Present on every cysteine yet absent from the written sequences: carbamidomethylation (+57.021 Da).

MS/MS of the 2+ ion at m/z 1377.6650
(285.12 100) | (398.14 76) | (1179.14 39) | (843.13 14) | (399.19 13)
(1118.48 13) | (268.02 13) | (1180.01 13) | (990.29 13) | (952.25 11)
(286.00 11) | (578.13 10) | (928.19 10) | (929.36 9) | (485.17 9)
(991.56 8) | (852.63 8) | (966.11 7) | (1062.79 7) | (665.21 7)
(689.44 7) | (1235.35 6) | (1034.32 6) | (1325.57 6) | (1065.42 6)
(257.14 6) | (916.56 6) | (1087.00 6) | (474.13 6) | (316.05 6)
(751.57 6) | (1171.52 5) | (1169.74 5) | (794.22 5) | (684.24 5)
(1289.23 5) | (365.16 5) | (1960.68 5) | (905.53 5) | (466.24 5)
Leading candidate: FHIPAVESAEEDPVDKFHQNVMSK
Assignment confidence: good, 90%
Elemental formula: C122H184N32O39S | Theoretical neutral mass: 2753.3119 Da | Share of listed intensity explained: 70% | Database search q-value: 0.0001 | From protein: FACT complex subunit Ssrp1 (Ssrp, Q05344) | Observed mass: 2753.315 Da | Order not fixed by the main ion series: F1-H2, P4-V6, S8-A9, E10-D12, P13-D15, H18-Q19, N20-V21, M22-K24
Explained peaks:
257.14,a2
268.02,b2-NH3
285.12,b2
365.16,y3
398.14,b3
399.19,b3 13C
578.13,y5
665.21,b6
794.22,b7
843.13,y7
928.19,y16-H2O 2+
952.25,b9
990.29,y8
1118.48,y9
1179.14,y21 2+
1235.35,y22 2+
1325.57,b12
1960.68,y17

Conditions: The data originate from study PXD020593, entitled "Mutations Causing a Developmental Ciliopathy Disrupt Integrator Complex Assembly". The study covers Drosophila melanogaster and Homo sapiens. Sample conditions: strain: S2. Digestion protease: trypsin. The measurements were made on Orbitrap Fusion. The fragment scans are low resolution (about ±0.5 m/z).